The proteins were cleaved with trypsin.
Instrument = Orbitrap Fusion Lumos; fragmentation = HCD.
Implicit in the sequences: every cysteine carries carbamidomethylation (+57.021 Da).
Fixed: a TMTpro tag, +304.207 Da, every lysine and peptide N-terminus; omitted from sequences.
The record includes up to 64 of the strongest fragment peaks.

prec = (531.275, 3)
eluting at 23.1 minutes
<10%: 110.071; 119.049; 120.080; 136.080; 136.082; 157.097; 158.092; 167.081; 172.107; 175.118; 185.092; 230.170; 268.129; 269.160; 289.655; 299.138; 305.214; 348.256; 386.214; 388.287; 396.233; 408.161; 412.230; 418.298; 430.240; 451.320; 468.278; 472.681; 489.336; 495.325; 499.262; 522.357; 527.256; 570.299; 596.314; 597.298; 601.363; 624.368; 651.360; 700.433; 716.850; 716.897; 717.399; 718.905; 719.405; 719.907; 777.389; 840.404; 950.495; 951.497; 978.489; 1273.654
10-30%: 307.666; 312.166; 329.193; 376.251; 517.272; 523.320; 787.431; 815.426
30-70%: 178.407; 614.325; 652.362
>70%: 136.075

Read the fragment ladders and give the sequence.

Precursor: m/z 531.275; charge: 3+; neutral mass: 1590.803 Da.

y-ion ladder, read starting at the C-terminus, from H2O plus a proton (19.018):
y1 175.118: +156.100 = R
y3 329.193: +154.075 = maybe G + P; order not shown
y4 430.240: +101.047 = T
y5 517.272: +87.032 = S
y6 614.325: +97.053 = P
y7 777.389: +163.064 = Y
From the last y ion to the whole peptide (MH+): 814.42 = an unread stretch

Reading from the N-terminal end, the b series starts at a proton (1.007):
b1 376.251: +375.244 = A with the terminal +304.21
b2 523.320: +147.069 = F
b3 652.362: +129.042 = E
b4 815.426: +163.064 = Y
b5 978.489: +163.063 = Y

Combined: AFEYYPST[154.075]R. These steps give only the mass of each gap.

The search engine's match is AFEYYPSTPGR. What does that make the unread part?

Gap 154.075 -> PG (154.074)
The whole peptide comes to 1590.800 Da, against 1590.803 measured.

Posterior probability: 0.99
Labelled peaks: 120.080: imm(F) | 136.075: imm(Y) | 157.097: int(PS-CO) | 158.092: y1-NH3 | 167.081: int(PS-H2O) | 175.118: y1 | 185.092: int(PS) | 305.214: tag ion | 307.666: y6++ | 312.166: y3-NH3 | 329.193: y3 | 348.256: a1 | 376.251: b1 | 412.230: y4-H2O | 430.240: y4 | 495.325: a2 | 499.262: y5-H2O | 517.272: y5 | 523.320: b2 | 596.314: y6-H2O | 597.298: y6-NH3 | 614.325: y6 | 624.368: a3 | 652.362: b3 | 777.389: y7 | 787.431: a4 | 815.426: b4 | 950.495: a5 | 951.497: a5 isotope | 978.489: b5